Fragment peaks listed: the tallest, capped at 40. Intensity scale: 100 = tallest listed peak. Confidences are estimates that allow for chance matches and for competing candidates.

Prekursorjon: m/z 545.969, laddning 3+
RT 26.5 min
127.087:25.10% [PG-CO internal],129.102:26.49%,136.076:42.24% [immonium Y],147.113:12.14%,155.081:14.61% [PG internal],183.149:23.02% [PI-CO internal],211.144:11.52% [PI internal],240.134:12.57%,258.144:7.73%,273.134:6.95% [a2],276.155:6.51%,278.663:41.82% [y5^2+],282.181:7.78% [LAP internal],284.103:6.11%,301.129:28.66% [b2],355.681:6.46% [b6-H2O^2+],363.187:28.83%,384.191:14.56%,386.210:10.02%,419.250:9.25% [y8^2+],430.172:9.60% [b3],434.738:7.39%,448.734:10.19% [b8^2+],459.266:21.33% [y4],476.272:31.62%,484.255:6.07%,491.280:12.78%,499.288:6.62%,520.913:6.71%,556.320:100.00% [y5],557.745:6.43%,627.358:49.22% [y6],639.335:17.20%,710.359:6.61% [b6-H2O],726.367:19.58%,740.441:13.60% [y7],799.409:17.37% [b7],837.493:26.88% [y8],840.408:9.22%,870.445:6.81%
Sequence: YHEGKLAPIAPGINR (prob. 99%)
PTMs: none
Chemical formula: C74H118N22O20
Calculated mass: 1634.8893 Da
Order taken from the database: Y1-H2, G4-A7, G12-R15

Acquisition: The sample: run type: standard. Frag. method: HCD. Origin: chemical peptide synthesis.